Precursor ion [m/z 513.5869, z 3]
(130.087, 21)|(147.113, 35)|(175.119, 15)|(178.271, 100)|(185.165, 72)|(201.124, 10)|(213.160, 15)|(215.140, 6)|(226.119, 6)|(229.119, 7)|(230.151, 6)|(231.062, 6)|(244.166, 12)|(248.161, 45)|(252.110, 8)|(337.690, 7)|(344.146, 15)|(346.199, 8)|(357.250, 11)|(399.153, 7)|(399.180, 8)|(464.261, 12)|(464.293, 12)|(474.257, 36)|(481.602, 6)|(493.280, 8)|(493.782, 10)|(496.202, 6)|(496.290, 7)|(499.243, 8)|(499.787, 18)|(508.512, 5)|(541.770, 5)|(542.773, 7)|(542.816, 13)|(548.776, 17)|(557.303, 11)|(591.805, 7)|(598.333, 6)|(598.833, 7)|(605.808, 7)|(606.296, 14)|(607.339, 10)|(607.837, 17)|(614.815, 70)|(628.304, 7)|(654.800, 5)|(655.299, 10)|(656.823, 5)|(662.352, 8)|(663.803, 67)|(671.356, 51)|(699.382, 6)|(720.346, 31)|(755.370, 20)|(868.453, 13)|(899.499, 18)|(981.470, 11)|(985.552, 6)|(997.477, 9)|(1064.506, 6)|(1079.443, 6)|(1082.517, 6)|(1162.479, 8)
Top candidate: VLDDVSIRS[Phospho]PETK
Assignment confidence: 95%
Mods: phosphorylation on S9
Calculated mass: 1537.7389 Da
Intensity explained: 58%
Backbone bonds with an ion: 9 of 12
Ion assignments:
(130.087, 21) <y1-NH3>|(147.113, 35) <y1>|(175.119, 15) <?>|(178.271, 100) <?>|(185.165, 72) <a2>|(201.124, 10) <internal SI>|(213.160, 15) <b2>|(215.140, 6) <?>|(226.119, 6) <?>|(229.119, 7) <y4-NH3^2>|(230.151, 6) <y2-H2O>|(231.062, 6) <internal DD>|(244.166, 12) <?>|(248.161, 45) <y2>|(252.110, 8) <?>|(337.690, 7) <?>|(344.146, 15) <internal LDD>|(346.199, 8) <?>|(357.250, 11) <?>|(399.153, 7) <?>|(399.180, 8) <y6^2>|(464.261, 12) <?>|(464.293, 12) <?>|(474.257, 36) <y4>|(481.602, 6) <?>|(493.280, 8) <?>|(493.782, 10) <?>|(496.202, 6) <?>|(496.290, 7) <?>|(499.243, 8) <y8^2>|(499.787, 18) <y9-H3PO4^2>|(508.512, 5) <?>|(541.770, 5) <?>|(542.773, 7) <?>|(542.816, 13) <?>|(548.776, 17) <y9^2>|(557.303, 11) <y10-H3PO4^2>|(591.805, 7) <?>|(598.333, 6) <?>|(598.833, 7) <?>|(605.808, 7) <?>|(606.296, 14) <y10^2>|(607.339, 10) <?>|(607.837, 17) <?>|(614.815, 70) <y11-H3PO4^2>|(628.304, 7) <?>|(654.800, 5) <y11-H2O^2>|(655.299, 10) <?>|(656.823, 5) <?>|(662.352, 8) <?>|(663.803, 67) <y11^2>|(671.356, 51) <y12-H3PO4^2>|(699.382, 6) <y6-H3PO4>|(720.346, 31) <y12^2>|(755.370, 20) <?>|(868.453, 13) <?>|(899.499, 18) <y8-H3PO4>|(981.470, 11) <?>|(985.552, 6) <?>|(997.477, 9) <y8>|(1064.506, 6) <?>|(1079.443, 6) <?>|(1082.517, 6) <?>|(1162.479, 8) <?>

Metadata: The study covers Saccharomyces cerevisiae and Homo sapiens. The sample: extract: phosphopeptides (Fe(III)-IMAC enrichment). Analysis was carried out on Orbitrap Fusion Lumos.